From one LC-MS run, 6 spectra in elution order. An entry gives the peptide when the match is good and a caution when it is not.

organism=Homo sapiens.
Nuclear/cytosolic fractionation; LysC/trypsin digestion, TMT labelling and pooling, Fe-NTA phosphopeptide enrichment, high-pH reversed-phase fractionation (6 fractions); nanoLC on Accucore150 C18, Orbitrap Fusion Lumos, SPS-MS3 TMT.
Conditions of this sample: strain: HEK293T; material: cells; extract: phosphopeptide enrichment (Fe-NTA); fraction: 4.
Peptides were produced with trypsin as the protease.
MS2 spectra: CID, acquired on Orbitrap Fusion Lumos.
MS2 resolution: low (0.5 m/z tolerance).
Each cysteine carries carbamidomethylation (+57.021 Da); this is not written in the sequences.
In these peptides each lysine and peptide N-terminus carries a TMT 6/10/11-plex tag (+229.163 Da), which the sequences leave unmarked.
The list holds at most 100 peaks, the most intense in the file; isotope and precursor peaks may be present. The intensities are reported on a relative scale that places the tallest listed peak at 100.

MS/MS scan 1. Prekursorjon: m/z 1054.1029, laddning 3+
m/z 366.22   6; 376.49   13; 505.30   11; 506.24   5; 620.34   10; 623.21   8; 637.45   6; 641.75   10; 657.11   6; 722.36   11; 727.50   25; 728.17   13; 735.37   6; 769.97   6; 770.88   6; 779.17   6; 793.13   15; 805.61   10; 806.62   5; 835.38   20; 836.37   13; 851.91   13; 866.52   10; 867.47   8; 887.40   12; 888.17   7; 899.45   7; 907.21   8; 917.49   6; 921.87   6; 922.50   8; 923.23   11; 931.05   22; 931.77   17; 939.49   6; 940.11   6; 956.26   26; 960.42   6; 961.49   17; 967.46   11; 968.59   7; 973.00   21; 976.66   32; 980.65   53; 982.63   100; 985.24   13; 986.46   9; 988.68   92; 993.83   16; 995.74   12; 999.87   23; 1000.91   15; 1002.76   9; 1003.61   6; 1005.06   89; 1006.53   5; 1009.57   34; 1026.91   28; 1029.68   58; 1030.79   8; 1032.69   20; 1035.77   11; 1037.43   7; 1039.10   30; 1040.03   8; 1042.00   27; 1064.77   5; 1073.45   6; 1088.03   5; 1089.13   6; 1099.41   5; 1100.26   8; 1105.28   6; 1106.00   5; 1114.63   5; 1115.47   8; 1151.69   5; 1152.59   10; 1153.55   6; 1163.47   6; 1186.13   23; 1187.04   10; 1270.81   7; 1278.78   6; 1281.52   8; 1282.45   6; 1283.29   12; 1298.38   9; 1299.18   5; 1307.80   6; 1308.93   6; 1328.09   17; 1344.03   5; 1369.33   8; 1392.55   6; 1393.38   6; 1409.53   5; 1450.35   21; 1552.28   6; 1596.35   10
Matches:
* QQHVISTEEGDMM(ox)ET(ph)NS(ph)TDDEK at M+2 | 50%
* QQHVISTEEGDM(ox)MET(ph)NS(ph)TDDEK at M+2 | 20%
* QQHVISTEEGDMM(ox)ETNS(ph)T(ph)DDEK at M+2 | 10%
* QQHVISTEEGDMM(ox)ET(ph)NST(ph)DDEK at M+2 | 10%
The peaks do not settle the modification site.
From protein: Histone deacetylase complex subunit SAP130 (SAP130, Q9H0E3)
Precursor neutral mass: 3159.287 Da (M+2 peak)
Annotation (first sequence): b16-H3PO4++ 1029.68; b11++ 727.50; b14++ 931.05; b5+ 835.38; b12++ 793.13; y1+ 376.49; b4+ 722.36; y2+ 505.30; b13++ 866.52; b8+ 1152.59; y3+ 620.34; y8+ 1298.38; b9+ or y8-NH3+ 1281.52; b6+ 922.50; b3+ 623.21; b20-H3PO4++ 1278.78; y4+ 735.37; b8+ isotope 1153.55; y13++ 939.49; b18-H3PO4++ 1163.47; y7-H2O+ 1099.41; y9-H2O+ 1409.53; b7-NH3+ 1006.53

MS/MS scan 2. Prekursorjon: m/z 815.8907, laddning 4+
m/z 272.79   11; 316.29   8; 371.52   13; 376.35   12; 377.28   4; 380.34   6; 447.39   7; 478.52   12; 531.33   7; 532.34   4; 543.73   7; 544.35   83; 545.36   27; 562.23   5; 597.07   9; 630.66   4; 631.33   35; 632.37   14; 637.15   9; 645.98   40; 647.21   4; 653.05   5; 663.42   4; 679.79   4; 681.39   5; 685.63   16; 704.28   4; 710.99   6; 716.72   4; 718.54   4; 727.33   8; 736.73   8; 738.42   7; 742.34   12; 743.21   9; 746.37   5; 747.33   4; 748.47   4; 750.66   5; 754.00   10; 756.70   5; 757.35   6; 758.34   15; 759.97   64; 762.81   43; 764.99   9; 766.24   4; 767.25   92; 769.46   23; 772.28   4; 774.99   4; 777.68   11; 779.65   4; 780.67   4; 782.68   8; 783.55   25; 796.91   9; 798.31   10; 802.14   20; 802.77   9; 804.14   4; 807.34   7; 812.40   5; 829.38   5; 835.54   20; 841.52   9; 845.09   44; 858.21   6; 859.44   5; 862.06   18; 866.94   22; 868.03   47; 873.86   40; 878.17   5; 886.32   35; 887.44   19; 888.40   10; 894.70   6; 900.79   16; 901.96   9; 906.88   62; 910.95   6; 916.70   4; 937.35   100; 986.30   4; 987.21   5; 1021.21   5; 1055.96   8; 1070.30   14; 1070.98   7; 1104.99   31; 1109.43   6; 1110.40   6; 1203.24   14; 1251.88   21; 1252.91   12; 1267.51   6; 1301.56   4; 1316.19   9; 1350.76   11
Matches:
* ETAPEEPGS(ph)PAKS(ph)APAS(ph)PVQSPAK | 85%
Backbone bonds with an ion: 13 of 23
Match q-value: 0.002
From protein: Beta-adducin (ADD2, P35612)
Precursor neutral mass: 3259.534 Da
Annotation: b14-H3PO4++ 937.35; y3+ 544.35; y17+++ or y18-H3PO4+++ 759.97; y10++ 645.98; y4+ 631.33; b6+ 886.32; b17-H3PO4++ 1104.99; y3+ isotope 545.36; b12++ 866.94; b19++ 1251.88; y19+++ 835.54; b6+ isotope 887.44; y15+++ 685.63; b16++ 1070.30; y4+ isotope 632.37; y7++ 478.52; y1+ 376.35; y5-NH3+ 742.34; y3++ 272.79; y6-NH3+ 841.52; y12++ 764.99; y4++ 316.29; b3+ 531.33; y2+ 447.39; b9-H3PO4+ 1109.43; b5+ 757.35; b16-H3PO4++ 1021.21; y1+ isotope 377.28

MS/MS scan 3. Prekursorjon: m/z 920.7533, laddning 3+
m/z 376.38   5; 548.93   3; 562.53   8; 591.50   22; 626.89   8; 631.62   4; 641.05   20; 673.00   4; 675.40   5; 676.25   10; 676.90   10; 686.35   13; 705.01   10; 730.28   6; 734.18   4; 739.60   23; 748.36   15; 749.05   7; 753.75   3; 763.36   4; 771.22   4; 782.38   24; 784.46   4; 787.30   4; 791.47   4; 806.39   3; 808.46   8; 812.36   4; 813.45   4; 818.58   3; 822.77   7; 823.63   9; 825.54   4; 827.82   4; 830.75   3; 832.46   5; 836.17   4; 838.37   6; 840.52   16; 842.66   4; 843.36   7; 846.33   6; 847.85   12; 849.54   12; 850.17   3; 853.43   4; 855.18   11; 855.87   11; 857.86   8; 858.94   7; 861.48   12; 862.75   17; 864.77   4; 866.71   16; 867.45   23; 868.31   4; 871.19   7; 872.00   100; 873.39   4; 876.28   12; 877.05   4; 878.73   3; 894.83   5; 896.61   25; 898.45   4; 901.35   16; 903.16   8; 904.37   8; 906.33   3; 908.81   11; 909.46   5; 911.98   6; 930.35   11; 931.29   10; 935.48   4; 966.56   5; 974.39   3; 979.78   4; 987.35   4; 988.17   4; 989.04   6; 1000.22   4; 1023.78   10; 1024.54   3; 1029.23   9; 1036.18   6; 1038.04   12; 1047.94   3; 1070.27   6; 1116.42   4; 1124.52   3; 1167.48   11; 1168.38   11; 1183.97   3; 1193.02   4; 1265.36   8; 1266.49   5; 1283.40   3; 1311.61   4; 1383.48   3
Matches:
* VLEN(deam)GEDHGVAGSPAS(ph)PASIEEER | 75%
Precursor neutral mass: 2759.238 Da
Annotation: b6+ 872.00; b9++ 591.50; b10++ 641.05; b16-H3PO4++ 866.71; b13++ 748.36; b4+ 686.35; y20++ 1038.04; y11-H3PO4+ or y23-H3PO4++ 1167.48; y8+ 930.35; b11++ 676.25; b12++ 705.01; y12++ 676.90; y11+ 1265.36; y20-H3PO4++ 989.04; y17-H3PO4++ 838.37; b15++ 832.46; y11+ isotope 1266.49; y13-H3PO4+ 1311.61; b7+ 987.35; b8+ 1124.52

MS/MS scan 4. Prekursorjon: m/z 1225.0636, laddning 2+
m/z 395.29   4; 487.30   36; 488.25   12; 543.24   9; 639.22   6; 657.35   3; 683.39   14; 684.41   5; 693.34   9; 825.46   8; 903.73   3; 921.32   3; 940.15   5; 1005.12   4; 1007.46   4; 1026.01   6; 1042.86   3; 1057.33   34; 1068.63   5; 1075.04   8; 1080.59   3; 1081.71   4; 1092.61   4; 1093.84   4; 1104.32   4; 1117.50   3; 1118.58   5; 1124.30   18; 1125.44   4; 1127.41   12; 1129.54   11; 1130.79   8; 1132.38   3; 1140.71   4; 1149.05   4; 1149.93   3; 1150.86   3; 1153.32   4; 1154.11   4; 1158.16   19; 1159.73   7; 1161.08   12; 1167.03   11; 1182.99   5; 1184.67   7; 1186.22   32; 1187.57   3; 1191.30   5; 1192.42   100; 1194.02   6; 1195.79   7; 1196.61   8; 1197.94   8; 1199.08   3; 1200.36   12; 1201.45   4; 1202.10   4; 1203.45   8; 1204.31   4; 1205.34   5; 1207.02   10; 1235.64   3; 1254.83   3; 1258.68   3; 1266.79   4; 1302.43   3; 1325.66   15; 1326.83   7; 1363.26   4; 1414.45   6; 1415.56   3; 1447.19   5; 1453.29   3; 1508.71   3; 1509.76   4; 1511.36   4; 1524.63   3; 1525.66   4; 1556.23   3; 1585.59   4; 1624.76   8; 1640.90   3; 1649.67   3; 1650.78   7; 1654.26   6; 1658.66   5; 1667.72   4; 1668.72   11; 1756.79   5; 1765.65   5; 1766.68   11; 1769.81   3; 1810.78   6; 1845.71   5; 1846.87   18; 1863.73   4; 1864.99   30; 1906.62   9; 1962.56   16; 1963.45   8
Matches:
* AADPVPSFDESS(ph)QDTSEK at M+1 | 55%
* AADPVPSFDES(ph)SQDTSEK at M+1 | 30%
The peaks do not settle the modification site.
From protein: ATPase family AAA domain-containing protein 5 (ATAD5, Q96QE3)
Precursor neutral mass: 2448.113 Da (M+1 peak)
Annotation (first sequence): b3+ 487.30; y14+ 1864.99; y14-H2O+ 1846.87; b5+ 683.39; b3+ isotope 488.25; b9+ 1129.54; y12+ 1668.72; y4+ 693.34; y12-H2O+ 1650.78; b16-H3PO4+ 1845.71; b5+ isotope 684.41; y13+ 1765.65; y8-H3PO4+ 1092.61; y13-H3PO4+ 1667.72; b10+ 1258.68

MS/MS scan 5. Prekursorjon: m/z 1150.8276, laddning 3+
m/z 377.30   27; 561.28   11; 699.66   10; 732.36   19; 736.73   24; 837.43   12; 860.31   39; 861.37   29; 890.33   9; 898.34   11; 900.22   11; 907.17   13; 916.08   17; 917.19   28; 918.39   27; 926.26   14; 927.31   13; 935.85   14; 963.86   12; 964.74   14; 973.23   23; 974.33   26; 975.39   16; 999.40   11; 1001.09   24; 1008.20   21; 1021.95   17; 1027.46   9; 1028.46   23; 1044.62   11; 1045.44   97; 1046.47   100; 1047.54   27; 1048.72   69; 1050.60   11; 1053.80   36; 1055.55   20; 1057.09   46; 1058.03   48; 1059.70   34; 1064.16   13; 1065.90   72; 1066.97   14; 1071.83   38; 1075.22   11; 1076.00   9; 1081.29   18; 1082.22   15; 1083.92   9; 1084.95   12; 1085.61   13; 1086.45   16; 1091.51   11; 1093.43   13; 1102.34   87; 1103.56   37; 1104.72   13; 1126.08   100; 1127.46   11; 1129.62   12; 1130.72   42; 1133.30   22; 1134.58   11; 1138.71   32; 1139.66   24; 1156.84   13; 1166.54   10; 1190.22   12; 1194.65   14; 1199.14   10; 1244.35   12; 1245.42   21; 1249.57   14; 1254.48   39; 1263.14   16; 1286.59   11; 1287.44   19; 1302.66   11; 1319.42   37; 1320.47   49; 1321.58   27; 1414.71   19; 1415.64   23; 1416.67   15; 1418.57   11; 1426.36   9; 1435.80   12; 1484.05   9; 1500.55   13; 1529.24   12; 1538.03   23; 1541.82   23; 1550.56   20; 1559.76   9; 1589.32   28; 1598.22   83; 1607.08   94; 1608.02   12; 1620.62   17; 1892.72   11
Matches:
* FPSGNQ(deam)GGAGPSQGSGGGTGGSVYTEDNDDDLYG | 55%
* FPSGNQGGAGPSQ(deam)GSGGGTGGSVYTEDNDDDLYG | 10%
* FPSGNQGGAGPSQGSGGGTGGSVYTEDNDDDLYG at M+1 | 10%
* FPSGN(deam)QGGAGPSQGSGGGTGGSVYTEDNDDDLYG | 5%
From protein: Transitional endoplasmic reticulum ATPase (VCP, P55072)
Precursor neutral mass: 3449.461 Da
Annotation (first sequence): b9+ 1046.47; b32++ 1607.08; b27++ 1320.47; y11+ 1319.42; b9+ isotope 1047.54; b1+ 377.30; b13+ 1415.64; b9-H2O+ 1028.46; b31++ 1550.56; b12+ 1287.44; b5+ 732.36; b26++ 1263.14; b10-NH3+ 1086.45; b13+ isotope 1416.67; y8+ 926.26; b17++ 837.43; y12+ 1418.57; b3+ 561.28; b15+ 1559.76

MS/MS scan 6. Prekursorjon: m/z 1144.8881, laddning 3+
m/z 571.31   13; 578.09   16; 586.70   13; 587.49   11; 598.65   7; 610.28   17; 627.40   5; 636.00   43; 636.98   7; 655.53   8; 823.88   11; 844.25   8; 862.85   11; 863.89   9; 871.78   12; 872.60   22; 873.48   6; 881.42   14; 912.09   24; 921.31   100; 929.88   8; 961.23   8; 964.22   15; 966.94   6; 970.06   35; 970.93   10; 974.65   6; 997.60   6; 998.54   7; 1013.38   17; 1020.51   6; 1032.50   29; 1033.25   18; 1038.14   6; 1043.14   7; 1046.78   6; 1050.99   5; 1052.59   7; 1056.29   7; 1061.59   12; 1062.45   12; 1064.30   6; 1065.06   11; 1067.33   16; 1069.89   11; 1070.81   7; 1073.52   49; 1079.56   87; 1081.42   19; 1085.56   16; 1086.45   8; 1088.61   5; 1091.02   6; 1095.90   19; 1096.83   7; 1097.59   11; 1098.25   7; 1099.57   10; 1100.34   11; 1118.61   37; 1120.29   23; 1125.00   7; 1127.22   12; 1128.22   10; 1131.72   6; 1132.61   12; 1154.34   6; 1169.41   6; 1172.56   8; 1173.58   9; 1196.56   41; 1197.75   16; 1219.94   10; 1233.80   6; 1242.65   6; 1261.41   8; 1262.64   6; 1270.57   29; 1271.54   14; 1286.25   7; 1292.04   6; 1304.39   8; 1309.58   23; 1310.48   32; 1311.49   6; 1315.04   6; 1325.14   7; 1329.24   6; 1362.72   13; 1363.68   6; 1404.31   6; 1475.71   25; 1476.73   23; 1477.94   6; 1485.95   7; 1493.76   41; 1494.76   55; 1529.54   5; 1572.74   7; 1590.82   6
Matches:
* EVHDELEDLPSPPPPLS(ph)PPPTTS(ph)PHK at M+1 | 85%
Backbone bonds with an ion: 8 of 25
From protein: Gephyrin (GPHN, Q9NQX3)
Precursor neutral mass: 3431.642 Da (M+1 peak)
Annotation: y14++ 921.31; y9++ 636.00; b8+ 1196.56; b11+ 1493.76; y18++ 1118.61; y15++ 970.06; y9+ 1270.57; b17-H3PO4++ 1032.50; b11-H2O+ 1475.71; b9+ 1309.58; b11-H2O+ isotope 1476.73; y14-H3PO4++ or y13++ 872.60; b7+ or b17++ 1081.42; y3+ 610.28; b8+ isotope 1197.75; y6-H3PO4+ 881.42; y9+ isotope 1271.54; b23-H3PO4++ 1362.72; y19-H3PO4++ 1127.22; y13-H3PO4++ 823.88; y8+ 1173.58; b13++ 844.25; y9-H3PO4+ 1172.56; b12-H2O+ 1572.74; b12+ 1590.82